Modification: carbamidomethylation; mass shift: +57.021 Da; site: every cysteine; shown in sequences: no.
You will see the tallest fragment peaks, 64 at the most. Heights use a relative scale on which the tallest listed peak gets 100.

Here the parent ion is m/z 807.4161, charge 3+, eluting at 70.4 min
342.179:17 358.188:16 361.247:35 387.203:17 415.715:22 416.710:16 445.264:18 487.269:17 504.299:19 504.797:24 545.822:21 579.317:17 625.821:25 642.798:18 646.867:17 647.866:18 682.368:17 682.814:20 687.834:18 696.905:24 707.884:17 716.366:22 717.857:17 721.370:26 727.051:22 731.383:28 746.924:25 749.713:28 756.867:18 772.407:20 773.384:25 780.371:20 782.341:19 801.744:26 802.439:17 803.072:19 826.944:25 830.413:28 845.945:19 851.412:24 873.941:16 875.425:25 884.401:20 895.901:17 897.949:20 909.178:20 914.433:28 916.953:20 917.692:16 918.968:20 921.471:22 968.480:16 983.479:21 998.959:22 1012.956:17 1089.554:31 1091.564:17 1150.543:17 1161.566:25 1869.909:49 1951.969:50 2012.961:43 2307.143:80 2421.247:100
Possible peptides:
1) IENLNFFEKENLVNSMHTIK, very likely
Modifications: none
Share of listed intensity explained: 19%
Cleavages seen: 7 of 19
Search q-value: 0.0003
Precursor neutral mass: 2419.226 Da
Stretches of unproven order: N3-N5, F7-V13, S15-H17, T18-K20
Annotated peaks:
m/z 361.25: y3+
m/z 415.72: y7++
m/z 716.37: y6+
m/z 731.38: b6+
m/z 801.74: precursor-NH3+++
m/z 830.41: y7+
m/z 918.97: y15++
m/z 1089.55: y18++
m/z 2307.14: y19+

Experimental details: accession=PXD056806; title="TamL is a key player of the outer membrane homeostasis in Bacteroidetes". Sample organism: Flavobacterium johnsoniae. Sample details: medium: CYE medium. The protease here was trypsin. Spectra were acquired on timsTOF Pro.